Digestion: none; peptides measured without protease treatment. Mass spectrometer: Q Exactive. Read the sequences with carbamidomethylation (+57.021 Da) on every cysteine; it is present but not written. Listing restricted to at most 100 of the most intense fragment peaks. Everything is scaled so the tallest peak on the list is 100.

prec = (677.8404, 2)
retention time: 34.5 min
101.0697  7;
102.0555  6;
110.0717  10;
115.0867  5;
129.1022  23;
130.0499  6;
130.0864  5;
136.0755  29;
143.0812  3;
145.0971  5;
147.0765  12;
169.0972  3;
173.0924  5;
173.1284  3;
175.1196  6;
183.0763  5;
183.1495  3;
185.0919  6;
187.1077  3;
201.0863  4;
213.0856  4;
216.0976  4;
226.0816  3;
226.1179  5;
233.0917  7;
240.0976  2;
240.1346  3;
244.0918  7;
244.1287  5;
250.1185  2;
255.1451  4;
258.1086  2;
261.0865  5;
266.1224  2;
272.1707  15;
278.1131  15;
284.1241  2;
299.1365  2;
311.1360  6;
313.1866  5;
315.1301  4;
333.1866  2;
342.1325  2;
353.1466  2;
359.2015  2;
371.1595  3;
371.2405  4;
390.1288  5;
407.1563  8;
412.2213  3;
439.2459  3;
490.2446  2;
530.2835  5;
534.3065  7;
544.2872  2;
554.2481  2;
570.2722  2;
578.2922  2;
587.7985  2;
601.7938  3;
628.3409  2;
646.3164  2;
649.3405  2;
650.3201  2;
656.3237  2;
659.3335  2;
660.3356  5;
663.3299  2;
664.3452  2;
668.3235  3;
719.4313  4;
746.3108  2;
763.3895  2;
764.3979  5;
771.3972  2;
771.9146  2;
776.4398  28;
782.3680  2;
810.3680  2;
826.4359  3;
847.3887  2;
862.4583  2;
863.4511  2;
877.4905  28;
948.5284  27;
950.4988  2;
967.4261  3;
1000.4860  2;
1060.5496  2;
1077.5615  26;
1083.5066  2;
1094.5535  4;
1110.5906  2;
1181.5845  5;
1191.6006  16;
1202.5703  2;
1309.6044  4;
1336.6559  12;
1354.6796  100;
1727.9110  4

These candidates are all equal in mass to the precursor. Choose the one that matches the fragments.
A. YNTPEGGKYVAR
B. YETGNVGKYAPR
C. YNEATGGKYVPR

(C)
The matched b and y ions number 5 for A, 4 for B and 14 for C.

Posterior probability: 99%
Peaks accounted for: 102.0555 (imm E) | 136.0755 (imm Y) | 175.1196 (y1) | 216.0976 (int. TGG) | 250.1185 (a2) | 255.1451 (y2-NH3) | 261.0865 (b2-NH3) | 272.1707 (y2) | 278.1131 (b2) | 315.1301 (int. NEA) | 371.2405 (y3) | 390.1288 (b3-NH3) | 407.1563 (b3) | 439.2459 (y8^2) | 530.2835 (y10-H2O^2) | 534.3065 (y4) | 587.7985 (y11-NH3^2) | 719.4313 (y6) | 776.4398 (y7) | 877.4905 (y8) | 948.5284 (y9) | 967.4261 (b9-NH3) | 1060.5496 (y10-NH3) | 1077.5615 (y10) | 1083.5066 (b10) | 1191.6006 (y11) | 1354.6796 (prec)